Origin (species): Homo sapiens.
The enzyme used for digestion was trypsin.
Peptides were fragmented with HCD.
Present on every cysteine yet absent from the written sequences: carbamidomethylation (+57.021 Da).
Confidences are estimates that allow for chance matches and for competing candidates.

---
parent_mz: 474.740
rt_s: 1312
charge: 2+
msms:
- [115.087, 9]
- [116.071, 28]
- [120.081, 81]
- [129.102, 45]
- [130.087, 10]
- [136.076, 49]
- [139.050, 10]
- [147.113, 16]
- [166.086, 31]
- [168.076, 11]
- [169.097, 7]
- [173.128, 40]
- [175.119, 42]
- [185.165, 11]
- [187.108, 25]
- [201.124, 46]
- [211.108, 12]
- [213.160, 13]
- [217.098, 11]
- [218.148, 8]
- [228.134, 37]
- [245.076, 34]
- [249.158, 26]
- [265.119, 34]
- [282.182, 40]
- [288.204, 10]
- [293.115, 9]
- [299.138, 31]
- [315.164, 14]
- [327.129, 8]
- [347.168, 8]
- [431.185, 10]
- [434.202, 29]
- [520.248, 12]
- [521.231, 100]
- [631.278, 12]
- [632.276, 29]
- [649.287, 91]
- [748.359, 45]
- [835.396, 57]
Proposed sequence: LSVQSSGN(deam)R (confident)
Molecular formula: C37H65N13O16; Monoisotopic mass: 947.4672 Da; Bond coverage: 7 of 8; Protein: Exocyst complex component 1 (EXOC1, Q9NV70); Protein's organism: Homo sapiens; Precursor neutral mass: 947.465 Da; Order not shown by the fragments: G7-N8
Peak assignments: 521.231 is y5+, 649.287 is y6+, 835.396 is y8+, 201.124 is b2+, 748.359 is y7+, 175.119 is y1+, 282.182 is b3-H2O+, 173.128 is a2+, 228.134 is VQ internal, 434.202 is y4+, 187.108 is SV internal, 315.164 is SVQ internal, 631.278 is y6-H2O+, 347.168 is y3+, 169.097 is SV-H2O internal